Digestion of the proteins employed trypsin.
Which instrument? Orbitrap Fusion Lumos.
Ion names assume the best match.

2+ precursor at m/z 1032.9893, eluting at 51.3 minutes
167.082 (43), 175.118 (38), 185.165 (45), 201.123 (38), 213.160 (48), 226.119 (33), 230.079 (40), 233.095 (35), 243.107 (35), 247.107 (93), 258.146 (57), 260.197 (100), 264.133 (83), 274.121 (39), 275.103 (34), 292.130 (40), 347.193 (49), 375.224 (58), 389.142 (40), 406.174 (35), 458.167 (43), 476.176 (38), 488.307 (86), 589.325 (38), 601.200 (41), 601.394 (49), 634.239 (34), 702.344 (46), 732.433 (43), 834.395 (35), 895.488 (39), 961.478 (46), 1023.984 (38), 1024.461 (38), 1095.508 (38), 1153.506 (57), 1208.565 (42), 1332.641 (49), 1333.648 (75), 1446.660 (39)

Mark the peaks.
260.197  y2
375.224  y3
488.307  y4
601.394  y5
732.433  y6
895.488  y7
292.130  b2
406.174  b3
274.121  b2-H2O
275.103  b2-NH3
389.142  b3-NH3
476.176  b4-NH3
634.239  b6-NH3
264.133  a2
1023.984  precursor-H2O(2+)
243.107  internal NQ

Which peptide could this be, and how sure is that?
QYNSGTYNNQYMILDLK
ID confidence: near certain, 99%
Competing matches: -

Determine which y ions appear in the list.
y2, y3, y4, y5, y6 and y7.

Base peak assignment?
m/z 260.197 is due to y2, that is, the last 2 residues (LK), charge 1+.